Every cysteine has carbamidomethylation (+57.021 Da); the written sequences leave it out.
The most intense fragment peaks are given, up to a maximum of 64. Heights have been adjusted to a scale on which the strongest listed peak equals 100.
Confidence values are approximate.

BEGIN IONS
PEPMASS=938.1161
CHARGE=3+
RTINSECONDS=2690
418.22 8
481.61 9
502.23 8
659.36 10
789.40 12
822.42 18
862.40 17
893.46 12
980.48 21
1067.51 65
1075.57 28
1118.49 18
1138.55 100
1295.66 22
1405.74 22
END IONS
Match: FNKQDFESDFIFGVASSAYQIEGGR
P(correct): 90%
Formula: C127H182N32O41
Calculated monoisotopic mass: 2811.3140 Da
Share of listed intensity explained: 61%
Cleavages seen: 6 of 24
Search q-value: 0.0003
Measured neutral mass: 2811.326 Da
Interpreted peaks: y(6) = 659.36 | y(7) = 822.42 | y(8) = 893.46 | y(9) = 980.48 | y(10) = 1067.51 | y(11) = 1138.55

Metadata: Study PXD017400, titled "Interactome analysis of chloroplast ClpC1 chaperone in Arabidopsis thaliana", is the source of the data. Sample: Arabidopsis thaliana. Recorded for this sample: material: rosette leaf, StrepTactin affinity eluate. Cleavage enzyme: trypsin. Instrument of acquisition: Q Exactive.